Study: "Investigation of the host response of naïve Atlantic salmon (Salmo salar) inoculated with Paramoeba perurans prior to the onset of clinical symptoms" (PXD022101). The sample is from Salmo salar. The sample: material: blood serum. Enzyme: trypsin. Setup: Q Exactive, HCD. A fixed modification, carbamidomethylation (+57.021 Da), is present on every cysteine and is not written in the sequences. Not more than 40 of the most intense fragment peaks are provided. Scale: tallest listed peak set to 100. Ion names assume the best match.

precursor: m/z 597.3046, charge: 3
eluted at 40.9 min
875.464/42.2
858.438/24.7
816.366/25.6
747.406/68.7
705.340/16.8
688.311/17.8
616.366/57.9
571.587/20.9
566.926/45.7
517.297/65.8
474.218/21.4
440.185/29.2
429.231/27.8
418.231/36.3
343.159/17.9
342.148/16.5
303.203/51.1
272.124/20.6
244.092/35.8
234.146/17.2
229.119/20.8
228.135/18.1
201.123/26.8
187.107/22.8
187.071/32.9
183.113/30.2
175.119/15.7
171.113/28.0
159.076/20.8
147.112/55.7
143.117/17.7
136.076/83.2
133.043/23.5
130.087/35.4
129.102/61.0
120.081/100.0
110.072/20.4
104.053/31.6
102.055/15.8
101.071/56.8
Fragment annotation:
101.071,immonium Q
102.055,immonium E
104.053,immonium M
129.102,y1-H2O
130.087,y1-NH3
143.117,a2
147.112,y1
171.113,b2
201.123,internal EV-CO
228.135,internal QV
229.119,internal EV
244.092,internal DQ
272.124,internal VDG
303.203,y3
343.159,internal VDQ
418.231,y4
429.231,y8-H2O²⁺
474.218,b5
517.297,y5
616.366,y6
688.311,b7
747.406,y7
816.366,b8
858.438,y8-NH3
875.464,y8
Best hit: LGSSEVDQVQMVVDGVK
Assignment confidence: almost certain
PTMs: none; Error: -0.4 ppm; Intensity explained: 64%; Backbone bonds with an ion: 11 of 16; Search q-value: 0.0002; Residues the ladder does not order: L1-G2, S3-E5, V6-D7, G15-V16